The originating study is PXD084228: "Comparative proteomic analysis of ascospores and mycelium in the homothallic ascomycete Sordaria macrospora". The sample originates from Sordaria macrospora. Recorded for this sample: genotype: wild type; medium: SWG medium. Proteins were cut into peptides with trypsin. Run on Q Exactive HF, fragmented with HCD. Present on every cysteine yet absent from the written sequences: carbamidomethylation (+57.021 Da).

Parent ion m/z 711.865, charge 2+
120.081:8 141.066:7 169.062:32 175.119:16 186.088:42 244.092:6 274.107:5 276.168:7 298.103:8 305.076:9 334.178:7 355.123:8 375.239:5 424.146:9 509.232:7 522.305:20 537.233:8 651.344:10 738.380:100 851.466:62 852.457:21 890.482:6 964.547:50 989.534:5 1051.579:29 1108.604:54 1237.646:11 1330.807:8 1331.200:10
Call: ANEGSLISEFVTR (prob. 99%)
Calculated monoisotopic mass: 1421.7151 Da; Bonds covered: 11 of 12; Protein: Uncharacterized protein (SMACR_00458, A0A8S8ZR84); Residues: 301-313; Taxon: Sordaria macrospora
Ion assignments: 175.119 (y1); 276.168 (y2); 375.239 (y3); 522.305 (y4); 651.344 (y5); 738.380 (y6); 851.466 (y7); 964.547 (y8); 1051.579 (y9); 1108.604 (y10); 1237.646 (y11); 186.088 (b2); 169.062 (b2-NH3); 298.103 (b3-NH3); 355.123 (b4-NH3); 244.092 (int NE); 120.081 (immonium F)